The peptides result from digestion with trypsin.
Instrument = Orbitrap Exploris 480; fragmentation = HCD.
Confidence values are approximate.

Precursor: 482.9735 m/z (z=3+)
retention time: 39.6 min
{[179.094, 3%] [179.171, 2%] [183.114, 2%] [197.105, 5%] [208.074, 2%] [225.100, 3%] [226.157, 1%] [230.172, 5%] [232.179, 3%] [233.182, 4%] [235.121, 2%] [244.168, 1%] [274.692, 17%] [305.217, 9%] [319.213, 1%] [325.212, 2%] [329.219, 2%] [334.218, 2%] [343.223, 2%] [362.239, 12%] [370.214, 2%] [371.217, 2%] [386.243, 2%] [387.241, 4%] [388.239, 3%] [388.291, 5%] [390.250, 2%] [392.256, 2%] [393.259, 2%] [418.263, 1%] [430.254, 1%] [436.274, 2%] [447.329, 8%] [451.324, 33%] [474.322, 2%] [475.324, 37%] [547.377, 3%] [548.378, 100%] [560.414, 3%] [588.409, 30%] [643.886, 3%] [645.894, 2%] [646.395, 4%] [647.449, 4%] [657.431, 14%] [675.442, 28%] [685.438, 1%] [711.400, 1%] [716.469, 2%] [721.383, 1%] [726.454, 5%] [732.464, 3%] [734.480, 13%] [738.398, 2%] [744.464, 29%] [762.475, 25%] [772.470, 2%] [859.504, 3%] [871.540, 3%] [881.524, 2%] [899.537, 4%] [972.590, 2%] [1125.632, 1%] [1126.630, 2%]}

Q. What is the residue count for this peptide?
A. Residues: 8.

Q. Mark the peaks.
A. y1 +K(tmtpro) 451.324, y2 +P 548.378, y2(2+) 274.692, y3 +H 685.438, y3(2+) 343.223, y4 +S 772.470, y5 +S 859.504, y5(2+) 430.254, y6 +L 972.590, b1 +(tmtpro)-G 362.239, b2 +I 475.324, b3 +L 588.409, b4 +S 675.442, b5 +S 762.475, b6 +H 899.537, b4-18 657.431, b5-18 744.464, b6-18 881.524, a2 447.329, a3 560.414, a4 647.449, a5 734.480, a6 871.540, internal SH-28 197.105, internal SH 225.100, internal HP 235.121, intact tag 305.217

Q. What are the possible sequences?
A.
1. (tmtpro)-GILSSHPK(tmtpro) (99%)

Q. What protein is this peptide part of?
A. OCIA domain-containing protein 1 (Ociad1, Q9CRD0), residues 65 to 72.

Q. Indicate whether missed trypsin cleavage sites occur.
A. Missed sites: 0.